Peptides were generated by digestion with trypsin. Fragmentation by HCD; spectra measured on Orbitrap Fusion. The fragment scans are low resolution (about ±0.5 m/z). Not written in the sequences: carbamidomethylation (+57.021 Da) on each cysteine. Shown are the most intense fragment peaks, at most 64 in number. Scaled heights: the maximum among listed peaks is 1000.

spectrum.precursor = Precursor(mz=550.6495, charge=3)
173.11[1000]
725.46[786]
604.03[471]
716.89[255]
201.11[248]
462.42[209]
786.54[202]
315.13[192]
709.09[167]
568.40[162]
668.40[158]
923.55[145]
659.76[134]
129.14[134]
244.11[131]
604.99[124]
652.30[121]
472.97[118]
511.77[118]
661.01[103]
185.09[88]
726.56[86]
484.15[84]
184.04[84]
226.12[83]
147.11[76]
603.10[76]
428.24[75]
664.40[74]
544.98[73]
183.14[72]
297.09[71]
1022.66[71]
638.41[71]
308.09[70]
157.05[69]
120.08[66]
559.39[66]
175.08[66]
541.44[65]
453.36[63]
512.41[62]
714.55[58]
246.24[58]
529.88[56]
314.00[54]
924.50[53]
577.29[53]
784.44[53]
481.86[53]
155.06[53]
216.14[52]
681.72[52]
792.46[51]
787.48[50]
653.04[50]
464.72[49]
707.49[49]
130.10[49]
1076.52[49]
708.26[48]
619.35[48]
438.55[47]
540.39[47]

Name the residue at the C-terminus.
The residue is lysine (K).

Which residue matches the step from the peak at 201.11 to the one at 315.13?
Taking the difference yields 114.02, in agreement with asparagine (N), residue mass 114.04.

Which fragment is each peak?
147.11  y1 +K
246.24  y2 +V
559.39  y5 +ANK
786.54  y8 +GGI
923.55  y9 +H
462.42  y9 2+
1022.66  y10 +V
511.77  y10 2+
568.40  y11 2+ +L
604.03  y12 2+ +A
668.40  y13 2+ +E
725.46  y14 2+ +N
484.15  y14 3+
201.11  b2 +SL
315.13  b3 +N
129.14  y1-H2O
541.44  y5-H2O
183.14  b2-H2O
297.09  b3-H2O
173.11  a2
716.89  y14-NH3 2+ or y14-H2O 2+
787.48  y8 13C
924.50  y9 13C

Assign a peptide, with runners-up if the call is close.
SLNEALVHGGIANKVK
Est. probability: 99%
Other candidates: none

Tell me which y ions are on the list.
y1, y2, y5, y8, y9, y10, y11, y12, y13 and y14.

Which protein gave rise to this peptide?
CTP synthase (pyrG, A0ABU5LPQ6, Sphingomonas sanguinis), residues 312 to 327.

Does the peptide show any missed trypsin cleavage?
Missed cleavage count: 1; located after K14.